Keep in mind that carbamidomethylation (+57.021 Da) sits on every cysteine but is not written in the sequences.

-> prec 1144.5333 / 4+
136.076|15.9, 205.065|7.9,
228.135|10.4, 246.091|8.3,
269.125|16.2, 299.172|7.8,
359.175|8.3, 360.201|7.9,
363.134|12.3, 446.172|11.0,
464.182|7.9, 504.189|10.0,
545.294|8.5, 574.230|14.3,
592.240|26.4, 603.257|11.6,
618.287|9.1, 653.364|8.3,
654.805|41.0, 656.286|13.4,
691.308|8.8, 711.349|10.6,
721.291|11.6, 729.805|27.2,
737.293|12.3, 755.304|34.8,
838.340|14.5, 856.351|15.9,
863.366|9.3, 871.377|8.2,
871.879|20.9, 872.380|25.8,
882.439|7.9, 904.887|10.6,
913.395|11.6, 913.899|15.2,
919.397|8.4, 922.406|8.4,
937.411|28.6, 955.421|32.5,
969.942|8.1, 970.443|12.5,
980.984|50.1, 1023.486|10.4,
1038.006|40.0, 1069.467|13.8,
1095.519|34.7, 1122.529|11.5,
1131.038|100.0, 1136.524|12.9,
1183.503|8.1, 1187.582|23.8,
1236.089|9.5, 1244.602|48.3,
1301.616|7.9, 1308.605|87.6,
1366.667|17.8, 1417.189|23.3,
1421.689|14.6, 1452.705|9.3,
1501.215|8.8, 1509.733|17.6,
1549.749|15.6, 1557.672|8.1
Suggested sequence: M(+15.99)GGTTQYTVNNQM(+15.99)VNATLMNIADNPTNVQLPGMYNKEENAR
Posterior probability: 0.99
Could also be: none
Modified residues: oxidation on M1 and oxidation on M13
Theoretical neutral mass: 4574.0934 Da
Matched intensity: 80%
Bonds covered: 25 of 40
Protein: Ribulose bisphosphate carboxylase/oxygenase activase, chloroplastic (RCA, P10896)
Precursor neutral mass: 4574.104 Da
Residues the ladder does not order: M1-G2, G3-T4, Q12-V14, L18-M19, P25-V28, P31-M33, Y34-K36, N39-R41
Marked peaks:
360.201	y3
618.287	y5
1023.486	y8
1308.605	y11
654.805	y11^2
1421.689	y12
711.349	y12^2
1549.749	y13
980.984	y17^2
1038.006	y18^2
1095.519	y19^2
1131.038	y20^2
1187.582	y21^2
1244.602	y22^2
1366.667	y24^2
1417.189	y25^2
1452.705	y26^2
1509.733	y27^2
205.065	b2
363.134	b4
464.182	b5
592.240	b6
755.304	b7
856.351	b8
955.421	b9
1069.467	b10
1183.503	b11
1557.672	b14
1136.524	y9-H2O
1122.529	y20-NH3^2
1236.089	y22-NH3^2
1301.616	y23-NH3^2
1501.215	y27-NH3^2
446.172	b5-H2O
574.230	b6-H2O
691.308	b7-CH4SO
737.293	b7-H2O
838.340	b8-H2O
937.411	b9-H2O
228.135	int NI
246.091	int MN
299.172	int NIA
359.175	int LMN
504.189	int NNQM(+15.99)
653.364	int PTNVQL
136.076	Imm-Y

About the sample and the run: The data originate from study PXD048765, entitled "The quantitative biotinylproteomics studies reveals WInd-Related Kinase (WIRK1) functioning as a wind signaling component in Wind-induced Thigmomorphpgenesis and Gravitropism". Derived from Arabidopsis thaliana. Arabidopsis transgenic plants expressing TurboID alone or fused to MKK1 or MKK2 were grown with biotin and estradiol, given a short wind treatment, and analysed by proximity-labeling biotinylproteomics with 15N/14N metabolic labeling. The aim was to find proteins near MKK1 and MKK2 in wind force signaling. Experimental condition: material: aerial parts; treatment: wind 4 m/s for 5 min; genotype: MKK2-TurboID transgenic. Run on Orbitrap Fusion Lumos.